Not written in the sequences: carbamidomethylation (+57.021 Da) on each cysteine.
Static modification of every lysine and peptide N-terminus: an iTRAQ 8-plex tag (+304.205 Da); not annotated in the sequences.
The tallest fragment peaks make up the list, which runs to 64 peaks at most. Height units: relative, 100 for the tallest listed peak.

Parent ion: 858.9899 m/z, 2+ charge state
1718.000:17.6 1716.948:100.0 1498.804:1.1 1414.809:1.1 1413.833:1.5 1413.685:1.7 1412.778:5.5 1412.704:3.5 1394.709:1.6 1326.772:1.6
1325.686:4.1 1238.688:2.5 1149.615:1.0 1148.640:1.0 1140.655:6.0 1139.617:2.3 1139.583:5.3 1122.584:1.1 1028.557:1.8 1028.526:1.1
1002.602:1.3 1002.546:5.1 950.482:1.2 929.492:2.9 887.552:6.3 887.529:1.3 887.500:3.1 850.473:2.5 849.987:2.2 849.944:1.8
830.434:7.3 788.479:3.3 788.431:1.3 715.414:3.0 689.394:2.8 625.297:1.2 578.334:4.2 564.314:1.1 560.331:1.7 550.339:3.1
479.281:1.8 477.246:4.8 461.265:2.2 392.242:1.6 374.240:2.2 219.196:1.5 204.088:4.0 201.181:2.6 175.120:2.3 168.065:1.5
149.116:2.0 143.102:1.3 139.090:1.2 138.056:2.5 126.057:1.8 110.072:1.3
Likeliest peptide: SSVHDVVLVGGSTR
ID confidence: 99%
Precursor error: +10.4 ppm | Share of listed intensity explained: 61% | Bonds covered: 9 of 13 | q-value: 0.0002 | Residues whose order the peaks leave open: L8-V9, G10-T13
Peak assignments: 110.072 is imm. H, 175.120 is y1, 392.242 is b1, 461.265 is b2-H2O, 477.246 is y5, 479.281 is b2, 560.331 is b3-H2O, 578.334 is b3, 689.394 is y7, 715.414 is b4, 830.434 is b5, 849.987 is precursor-H2O^2+, 850.473 is precursor-NH3^2+, 887.529 is y9, 929.492 is b6, 1002.546 is y10, 1028.557 is b7, 1122.584 is y11-NH3, 1139.617 is y11, 1238.688 is y12, 1716.948 is precursor

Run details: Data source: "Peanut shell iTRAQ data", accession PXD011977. This sample is of Arachis hypogaea origin. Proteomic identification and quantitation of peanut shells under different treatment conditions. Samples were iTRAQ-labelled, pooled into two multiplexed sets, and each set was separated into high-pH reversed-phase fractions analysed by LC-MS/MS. Sample conditions: run type: fraction series; material: shell; extract: high-pH reversed-phase peptide fraction; itraq channels: mixed treatment conditions. Proteins were cut into peptides with trypsin. What were the spectra measured on? TripleTOF 5600.